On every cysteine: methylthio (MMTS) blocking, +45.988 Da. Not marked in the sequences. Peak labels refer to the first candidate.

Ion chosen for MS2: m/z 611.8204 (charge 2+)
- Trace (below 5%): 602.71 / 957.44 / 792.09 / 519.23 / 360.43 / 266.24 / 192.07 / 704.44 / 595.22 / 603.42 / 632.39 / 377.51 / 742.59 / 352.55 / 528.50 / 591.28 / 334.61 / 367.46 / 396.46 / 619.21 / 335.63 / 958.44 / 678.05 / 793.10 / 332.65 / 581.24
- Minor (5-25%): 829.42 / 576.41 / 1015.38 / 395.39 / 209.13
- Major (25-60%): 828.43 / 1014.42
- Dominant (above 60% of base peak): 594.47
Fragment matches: b2-NH3 192.07, b2 209.13, b3 266.24, b4 395.39, b4 isotope 396.46, y4 519.23, y10++ 576.41, parent-H2O++ 602.71, b7 704.44, y7 828.43, y7 isotope 829.42, y8 957.44, y8 isotope 958.44, y9 1014.42, y9 isotope 1015.38
Leading candidate: AHGEPVITGWR
Assignment confidence: 99%
PTMs: none | Molecular formula: C55H83N17O15 | Share of listed intensity explained: 52% | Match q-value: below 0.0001 | Taxon: Bemisia tabaci | Stretches of unproven order: P5-I7, T8-R11

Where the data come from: The biological source of the sample is Bemisia tabaci. Sample conditions: material: whole adult insects; medium: cotton seedlings. Cleavage enzyme: trypsin. Data acquired on LTQ Orbitrap Velos. The fragment scans are low resolution (about ±0.5 m/z).